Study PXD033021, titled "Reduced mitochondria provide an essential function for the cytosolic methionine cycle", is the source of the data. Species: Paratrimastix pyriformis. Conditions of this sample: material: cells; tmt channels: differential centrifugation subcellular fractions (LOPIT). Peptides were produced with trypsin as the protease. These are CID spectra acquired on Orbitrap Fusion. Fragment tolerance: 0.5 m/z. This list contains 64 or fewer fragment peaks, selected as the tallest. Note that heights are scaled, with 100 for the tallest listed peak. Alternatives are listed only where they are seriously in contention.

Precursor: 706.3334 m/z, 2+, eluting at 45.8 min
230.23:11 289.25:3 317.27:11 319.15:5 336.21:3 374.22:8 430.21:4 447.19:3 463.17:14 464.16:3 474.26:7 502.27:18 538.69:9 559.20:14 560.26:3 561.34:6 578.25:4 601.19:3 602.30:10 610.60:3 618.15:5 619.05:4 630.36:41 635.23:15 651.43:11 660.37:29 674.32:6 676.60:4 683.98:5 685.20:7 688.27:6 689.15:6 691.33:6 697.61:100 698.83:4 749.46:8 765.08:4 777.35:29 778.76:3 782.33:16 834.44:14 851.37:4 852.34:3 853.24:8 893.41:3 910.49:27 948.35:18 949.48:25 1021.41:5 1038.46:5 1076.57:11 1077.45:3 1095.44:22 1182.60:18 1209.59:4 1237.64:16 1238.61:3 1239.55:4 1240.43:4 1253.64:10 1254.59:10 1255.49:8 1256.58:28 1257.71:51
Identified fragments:
ion	m/z
a1	289.25
b1	317.27
b2	374.22
y3-NH3	447.19
y3	464.16
a3	474.26
b3	502.27
b4	559.20
y4	578.25
a5	602.30
y5-NH3	618.15
b5	630.36
y5	635.23
parent-H2O^2	697.61
b6	777.35
y6	782.33
b7	834.44
y7	853.24
y8-NH3	893.41
y8	910.49
b8	948.35
y9-NH3	1021.41
y9	1038.46
y10	1095.44
a10	1209.59
b10	1237.64
b10 M+1	1238.61
Peptide: (+229.16)-SGQGAFGNQ(+0.98)C(+57.02)R
ID confidence: low
Alternative assignments: (+229.16)-SGQGAFGN(+0.98)QC(+57.02)R - low
Source protein: 60S ribosomal protein L4-B (PAPYR_3199, A0ABQ8UQ40); Location: 673-683; Species: Paratrimastix pyriformis; Neutral mass: 1410.652 Da